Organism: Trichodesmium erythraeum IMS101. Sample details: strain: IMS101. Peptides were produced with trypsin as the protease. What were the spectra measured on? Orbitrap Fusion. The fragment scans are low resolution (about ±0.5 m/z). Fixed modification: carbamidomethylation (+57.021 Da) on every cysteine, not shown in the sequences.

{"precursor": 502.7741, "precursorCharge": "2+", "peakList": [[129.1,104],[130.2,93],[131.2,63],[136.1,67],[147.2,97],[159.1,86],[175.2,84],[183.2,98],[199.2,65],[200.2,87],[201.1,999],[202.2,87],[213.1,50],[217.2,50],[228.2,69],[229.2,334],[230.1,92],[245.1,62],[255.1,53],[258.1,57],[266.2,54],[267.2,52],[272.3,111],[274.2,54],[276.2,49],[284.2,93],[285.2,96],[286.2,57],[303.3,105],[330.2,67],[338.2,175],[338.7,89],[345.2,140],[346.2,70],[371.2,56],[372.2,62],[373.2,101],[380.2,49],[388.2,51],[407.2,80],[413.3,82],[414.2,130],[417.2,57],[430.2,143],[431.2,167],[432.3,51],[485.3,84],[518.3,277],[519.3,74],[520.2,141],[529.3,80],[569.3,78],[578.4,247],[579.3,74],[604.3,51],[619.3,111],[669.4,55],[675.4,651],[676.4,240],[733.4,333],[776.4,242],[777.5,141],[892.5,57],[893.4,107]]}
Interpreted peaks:
ion	m/z
y(1) +K	147.2
y(3) +GV	303.3
y(4) +Q	431.2
y(5) +F	578.4
y(6) +P	675.4
y(6)²⁺	338.2
y(7) +T	776.4
b(2) +DL	229.2
b(3) +T	330.2
y(1)-H2O	129.1
y(2)-H2O	228.2
y(3)-H2O	285.2
y(4)-H2O	413.3
y(4)-NH3	414.2
a(2)	201.1
y(4) 13C	432.3
y(5) 13C	579.3
y(6) 13C	676.4
y(7) 13C	777.5
ID: DLTPFQGVK
P(correct): 99%
Other candidates: -
PTMs: none | Monoisotopic mass: 1003.5338 Da | Share of listed intensity explained: 51% | Bonds covered: 6 of 8 | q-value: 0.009 | Measured neutral mass: 1003.534 Da